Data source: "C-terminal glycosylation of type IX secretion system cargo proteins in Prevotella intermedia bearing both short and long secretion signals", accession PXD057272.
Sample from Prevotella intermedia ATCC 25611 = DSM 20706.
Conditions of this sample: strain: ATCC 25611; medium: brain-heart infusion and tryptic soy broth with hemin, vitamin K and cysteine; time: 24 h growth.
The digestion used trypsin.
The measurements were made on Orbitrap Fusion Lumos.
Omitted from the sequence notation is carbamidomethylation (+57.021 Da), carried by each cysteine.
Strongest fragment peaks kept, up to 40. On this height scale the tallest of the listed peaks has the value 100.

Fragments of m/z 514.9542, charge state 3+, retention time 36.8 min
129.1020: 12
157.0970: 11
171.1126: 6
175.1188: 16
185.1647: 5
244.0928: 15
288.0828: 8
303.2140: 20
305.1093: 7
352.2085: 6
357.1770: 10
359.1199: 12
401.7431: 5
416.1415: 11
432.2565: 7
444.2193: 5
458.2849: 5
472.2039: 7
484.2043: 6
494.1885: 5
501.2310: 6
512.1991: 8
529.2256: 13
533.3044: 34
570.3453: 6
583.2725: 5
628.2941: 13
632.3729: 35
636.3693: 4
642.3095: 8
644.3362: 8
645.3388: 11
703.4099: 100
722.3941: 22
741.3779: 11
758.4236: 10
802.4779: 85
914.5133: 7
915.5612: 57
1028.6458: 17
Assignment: VGDDQLLVAVTEKR
Certainty: very strong
Modifications: none
Monoisotopic mass: 1541.8413 Da
Matched intensity: 84%
Bonds covered: 12 of 13
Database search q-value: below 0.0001
Annotated peaks:
129.10: a2
157.10: b2
171.11: int. VA
175.12: y1
244.09: int. DQ
288.08: int. GDD
303.21: y2
352.21: y6++
357.18: int. DQL
359.12: int. DDQ
401.74: y7++
416.14: int. GDDQ
432.26: y3
458.28: y8++
472.20: int. DDQL
533.30: y4
570.35: y10-NH3++
628.29: b6
632.37: y5
636.37: y11++
703.41: y6
722.39: y13++
741.38: b7
802.48: y7
915.56: y8
1028.65: y9